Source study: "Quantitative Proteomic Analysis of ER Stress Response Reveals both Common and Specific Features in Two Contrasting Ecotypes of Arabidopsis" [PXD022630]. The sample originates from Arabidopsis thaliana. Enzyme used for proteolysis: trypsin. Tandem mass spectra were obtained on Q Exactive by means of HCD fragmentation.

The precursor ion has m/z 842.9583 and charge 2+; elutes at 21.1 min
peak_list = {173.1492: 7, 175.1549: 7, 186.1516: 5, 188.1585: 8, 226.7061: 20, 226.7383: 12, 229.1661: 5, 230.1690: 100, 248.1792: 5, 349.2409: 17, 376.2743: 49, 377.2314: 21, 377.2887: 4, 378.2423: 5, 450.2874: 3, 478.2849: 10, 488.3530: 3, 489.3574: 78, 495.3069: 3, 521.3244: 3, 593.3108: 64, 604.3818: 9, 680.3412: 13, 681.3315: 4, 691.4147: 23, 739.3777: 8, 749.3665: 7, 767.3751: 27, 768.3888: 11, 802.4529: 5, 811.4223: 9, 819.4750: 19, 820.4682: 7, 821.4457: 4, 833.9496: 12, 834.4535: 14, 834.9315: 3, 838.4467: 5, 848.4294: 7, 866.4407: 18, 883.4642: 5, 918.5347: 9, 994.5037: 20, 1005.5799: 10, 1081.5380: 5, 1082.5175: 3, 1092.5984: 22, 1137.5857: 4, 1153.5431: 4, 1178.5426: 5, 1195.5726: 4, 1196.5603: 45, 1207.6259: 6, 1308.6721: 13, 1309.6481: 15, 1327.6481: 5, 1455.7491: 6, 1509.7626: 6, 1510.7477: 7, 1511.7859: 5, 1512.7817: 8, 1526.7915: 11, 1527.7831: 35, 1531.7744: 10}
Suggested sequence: (+229.16)-FTDSSVQSDIK(+229.16)
Probability correct: 0.99
Modified residues: a TMT 6/10/11-plex tag on the N-terminus and a TMT 6/10/11-plex tag on K11 | Calculated mass: 1683.9085 Da | Precursor error: -3.8 ppm | Cleavages seen: 10 of 10 | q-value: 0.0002 | Taxon: Arabidopsis thaliana | Residues the ladder does not order: none
Explained peaks:
cleaved tag 230.1690
a1 349.2409
y1 376.2743
b1 377.2314
a2 450.2874
b2 478.2849
y2 489.3574
b3 593.3108
y3 604.3818
b4 680.3412
y4 691.4147
a5 739.3777
b5-H2O 749.3665
b5 767.3751
b5 M+1 768.3888
y5-NH3 802.4529
y5 819.4750
y5 M+1 820.4682
parent-H2O++ 833.9496
parent-NH3++ 834.4535
a6 838.4467
b6-H2O 848.4294
b6 866.4407
y6 918.5347
b7 994.5037
y7 1005.5799
b8 1081.5380
y8 1092.5984
b9-H2O 1178.5426
b9 1196.5603
y9 1207.6259
y10 1308.6721
b10 1309.6481